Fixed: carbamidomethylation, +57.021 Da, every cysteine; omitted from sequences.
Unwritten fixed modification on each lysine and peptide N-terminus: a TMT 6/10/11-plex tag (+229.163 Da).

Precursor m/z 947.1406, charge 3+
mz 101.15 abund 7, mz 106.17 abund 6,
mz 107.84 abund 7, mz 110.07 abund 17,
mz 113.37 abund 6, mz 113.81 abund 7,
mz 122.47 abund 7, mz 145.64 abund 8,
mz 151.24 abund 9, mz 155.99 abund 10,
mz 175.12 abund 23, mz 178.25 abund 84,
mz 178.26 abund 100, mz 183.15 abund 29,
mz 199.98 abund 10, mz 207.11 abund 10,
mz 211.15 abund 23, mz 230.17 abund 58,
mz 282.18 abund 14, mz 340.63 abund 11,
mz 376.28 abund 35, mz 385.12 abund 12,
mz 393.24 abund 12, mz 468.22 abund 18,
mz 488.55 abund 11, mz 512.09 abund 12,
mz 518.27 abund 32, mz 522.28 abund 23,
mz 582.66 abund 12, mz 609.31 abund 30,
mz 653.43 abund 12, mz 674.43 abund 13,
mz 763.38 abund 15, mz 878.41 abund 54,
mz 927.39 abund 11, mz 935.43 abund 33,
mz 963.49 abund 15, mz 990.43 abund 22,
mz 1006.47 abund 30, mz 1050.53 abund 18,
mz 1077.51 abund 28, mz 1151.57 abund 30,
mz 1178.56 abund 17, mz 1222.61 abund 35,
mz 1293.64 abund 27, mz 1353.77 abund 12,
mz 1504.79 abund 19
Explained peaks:
- y1, 175.12
- internal PI-CO, 183.15
- internal PI, 211.15
- tag ion, 230.17
- internal PIA, 282.18
- b1, 393.24
- y5, 518.27
- b2, 522.28
- b3, 609.31
- b5, 763.38
- b6, 878.41
- b7, 935.43
- y10, 963.49
- b8, 1006.47
- y11, 1050.53
- b9, 1077.51
- y12, 1151.57
- b10, 1178.56
- y13, 1222.61
- y14, 1293.64
Leading candidate: YESPGN(+0.98)GAATASPIAATSSSSALGANTR (confidence 0.50) or YESPGN(+0.98)GAATASPIAATSSSSAIGANTR (confidence 0.50)

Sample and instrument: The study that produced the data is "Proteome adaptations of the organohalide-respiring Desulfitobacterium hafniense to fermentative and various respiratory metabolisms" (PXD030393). Species: Desulfitobacterium hafniense DCB-2. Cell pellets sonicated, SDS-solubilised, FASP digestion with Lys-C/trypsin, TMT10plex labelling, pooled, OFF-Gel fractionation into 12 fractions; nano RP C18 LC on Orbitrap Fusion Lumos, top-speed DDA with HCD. Proteins were cut into peptides with trypsin. Recorded with HCD fragmentation (instrument: Orbitrap Fusion Lumos).